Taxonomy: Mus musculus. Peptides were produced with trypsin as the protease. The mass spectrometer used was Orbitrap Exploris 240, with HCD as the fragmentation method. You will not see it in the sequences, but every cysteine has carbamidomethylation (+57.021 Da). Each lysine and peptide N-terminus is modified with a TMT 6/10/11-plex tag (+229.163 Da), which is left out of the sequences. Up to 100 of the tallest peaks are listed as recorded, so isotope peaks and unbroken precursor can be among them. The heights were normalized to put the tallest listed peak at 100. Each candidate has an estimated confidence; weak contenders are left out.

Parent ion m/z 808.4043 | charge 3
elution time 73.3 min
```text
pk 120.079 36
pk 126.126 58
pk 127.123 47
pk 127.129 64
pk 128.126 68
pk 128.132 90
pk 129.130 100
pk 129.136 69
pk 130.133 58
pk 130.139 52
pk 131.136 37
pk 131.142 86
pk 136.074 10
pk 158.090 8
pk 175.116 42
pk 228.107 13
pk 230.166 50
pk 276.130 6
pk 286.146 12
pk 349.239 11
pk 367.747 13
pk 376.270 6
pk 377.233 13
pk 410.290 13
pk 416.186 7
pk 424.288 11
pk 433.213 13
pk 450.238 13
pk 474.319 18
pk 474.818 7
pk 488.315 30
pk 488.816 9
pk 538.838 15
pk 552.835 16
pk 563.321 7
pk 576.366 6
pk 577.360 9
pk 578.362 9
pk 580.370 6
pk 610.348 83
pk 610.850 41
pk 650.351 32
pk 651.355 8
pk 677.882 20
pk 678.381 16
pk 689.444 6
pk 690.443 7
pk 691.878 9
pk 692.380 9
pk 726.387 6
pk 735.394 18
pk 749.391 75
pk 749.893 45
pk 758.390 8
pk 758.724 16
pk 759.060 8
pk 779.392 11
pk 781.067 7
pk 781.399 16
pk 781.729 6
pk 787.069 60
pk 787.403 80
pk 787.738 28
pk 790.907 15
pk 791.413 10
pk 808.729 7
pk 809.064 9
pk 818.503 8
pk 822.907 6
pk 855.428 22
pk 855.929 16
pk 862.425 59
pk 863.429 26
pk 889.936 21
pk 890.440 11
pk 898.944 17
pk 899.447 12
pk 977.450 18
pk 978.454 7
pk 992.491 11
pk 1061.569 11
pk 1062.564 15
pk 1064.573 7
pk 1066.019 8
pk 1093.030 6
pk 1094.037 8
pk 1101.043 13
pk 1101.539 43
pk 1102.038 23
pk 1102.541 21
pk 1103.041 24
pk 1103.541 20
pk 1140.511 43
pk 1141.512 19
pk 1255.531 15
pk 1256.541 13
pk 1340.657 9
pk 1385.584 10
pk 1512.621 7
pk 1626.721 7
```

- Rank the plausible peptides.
  FKLQEDYDM(ox)ESLFQR
Confidence: 0.99

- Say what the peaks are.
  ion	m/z
immonium F	120.079
reporter	126.126
reporter	127.123
reporter	127.129
reporter	128.126
reporter	128.132
reporter	129.130
reporter	129.136
reporter	130.133
reporter	130.139
reporter	131.136
reporter	131.142
immonium Y	136.074
y1-NH3	158.090
y1	175.116
tag ion	230.166
y2-NH3	286.146
a1	349.239
b2^2	367.747
b1	377.233
b3^2	424.288
y3-NH3	433.213
y3	450.238
b4^2	488.315
b4^2 M+1	488.816
b5^2	552.835
y4	563.321
b6^2	610.348
b6^2 M+1	610.850
y5	650.351
y5 M+1	651.355
b7^2	691.878
b7^2 M+1	692.380
b8^2	749.391
b8^2 M+1	749.893
y6	779.392
prec-CH4SO^3	787.069
prec-CH4SO^3 M+1	787.403
prec-CH4SO^3 M+2	787.738
b9^2	822.907
y7-CH4SO	862.425
y7-CH4SO M+1	863.429
y8-CH4SO	977.450
y8-CH4SO M+1	978.454
y9-CH4SO	1140.511
y9-CH4SO M+1	1141.512
y10-CH4SO	1255.531
y10-CH4SO M+1	1256.541

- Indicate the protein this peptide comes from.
  Leukocyte elastase inhibitor (Serpinb9, O08797), residues 272 to 286.

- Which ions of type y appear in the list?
  y1, y3, y4, y5 and y6.

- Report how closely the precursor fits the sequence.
  The m/z should be 808.4154 in theory, so the error is -13.8 ppm.